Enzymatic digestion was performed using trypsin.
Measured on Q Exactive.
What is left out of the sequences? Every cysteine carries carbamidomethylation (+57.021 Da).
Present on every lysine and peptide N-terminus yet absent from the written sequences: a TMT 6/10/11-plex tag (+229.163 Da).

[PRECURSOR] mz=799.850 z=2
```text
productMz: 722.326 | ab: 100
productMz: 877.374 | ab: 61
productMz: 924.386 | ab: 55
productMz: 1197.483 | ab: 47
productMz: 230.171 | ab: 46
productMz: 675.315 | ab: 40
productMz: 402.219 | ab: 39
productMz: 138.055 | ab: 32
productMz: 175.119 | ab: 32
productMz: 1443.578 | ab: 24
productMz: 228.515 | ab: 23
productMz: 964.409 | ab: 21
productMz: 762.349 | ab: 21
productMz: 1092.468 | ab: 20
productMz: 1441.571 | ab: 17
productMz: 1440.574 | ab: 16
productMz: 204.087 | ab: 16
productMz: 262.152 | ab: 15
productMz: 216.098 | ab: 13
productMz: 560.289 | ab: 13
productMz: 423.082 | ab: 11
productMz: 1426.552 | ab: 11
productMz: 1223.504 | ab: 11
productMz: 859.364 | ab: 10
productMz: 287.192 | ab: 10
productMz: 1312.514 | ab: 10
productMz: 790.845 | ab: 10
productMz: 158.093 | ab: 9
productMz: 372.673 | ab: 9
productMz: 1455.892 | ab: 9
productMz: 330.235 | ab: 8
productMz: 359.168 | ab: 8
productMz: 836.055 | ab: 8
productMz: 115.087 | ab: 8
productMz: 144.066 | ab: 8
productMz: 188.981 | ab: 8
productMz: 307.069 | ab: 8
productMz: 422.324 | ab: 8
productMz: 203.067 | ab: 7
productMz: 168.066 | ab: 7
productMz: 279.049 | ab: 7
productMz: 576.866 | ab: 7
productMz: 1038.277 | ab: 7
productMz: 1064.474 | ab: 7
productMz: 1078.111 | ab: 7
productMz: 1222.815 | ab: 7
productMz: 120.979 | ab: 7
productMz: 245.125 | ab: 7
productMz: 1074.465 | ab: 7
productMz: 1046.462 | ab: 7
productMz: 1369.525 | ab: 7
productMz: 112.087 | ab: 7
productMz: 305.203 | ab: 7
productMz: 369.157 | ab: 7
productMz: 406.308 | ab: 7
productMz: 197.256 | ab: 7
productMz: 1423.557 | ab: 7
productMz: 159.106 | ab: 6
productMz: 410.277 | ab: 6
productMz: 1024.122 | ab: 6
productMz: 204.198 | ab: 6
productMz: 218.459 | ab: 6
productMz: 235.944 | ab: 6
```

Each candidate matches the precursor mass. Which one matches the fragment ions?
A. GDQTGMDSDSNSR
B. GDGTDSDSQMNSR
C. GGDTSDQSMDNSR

GDGTDSDSQMNSR, option B. b and y ions matched to peaks: 7 for A, 15 for B and 7 for C.

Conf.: secure, 99%
Annotation: y6 (722.326); b7 (877.374); y8 (924.386); y11 (1197.483); intact tag (230.171); b5 (675.315); b2 (402.219); y1 (175.119); b8 (964.409); b6 (762.349); b9 (1092.468); y2 (262.152); internal SQ (216.098); b4 (560.289); b10 (1223.504); b7-H2O (859.364); b1 (287.192); y12 (1312.514); parent-H2O++ (790.845); y1-NH3 (158.093); y3-NH3 (359.168); internal DS (203.067); a9 (1064.474); y2-NH3 (245.125); b9-H2O (1074.465); imm. R-NH3 (112.087)